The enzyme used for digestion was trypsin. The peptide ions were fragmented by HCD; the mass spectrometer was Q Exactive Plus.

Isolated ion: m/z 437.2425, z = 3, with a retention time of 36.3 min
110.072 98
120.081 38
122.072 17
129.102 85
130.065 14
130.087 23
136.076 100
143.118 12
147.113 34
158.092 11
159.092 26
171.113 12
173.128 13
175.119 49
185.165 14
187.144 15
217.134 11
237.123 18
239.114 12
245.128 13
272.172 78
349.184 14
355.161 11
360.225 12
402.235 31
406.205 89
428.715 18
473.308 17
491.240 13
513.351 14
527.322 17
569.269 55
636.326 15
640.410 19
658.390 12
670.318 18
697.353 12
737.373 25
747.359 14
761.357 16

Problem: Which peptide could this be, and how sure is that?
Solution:
1) KPTVTLTYGSSR, 0.99

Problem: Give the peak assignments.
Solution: 136.08 [immonium Y] | 158.09 [y1-NH3] | 175.12 [y1] | 245.13 [y2-NH3] | 349.18 [y3] | 406.21 [y4] | 527.32 [b5] | 569.27 [y5] | 640.41 [b6] | 670.32 [y6]

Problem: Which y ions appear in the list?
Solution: y1, y3, y4, y5 and y6.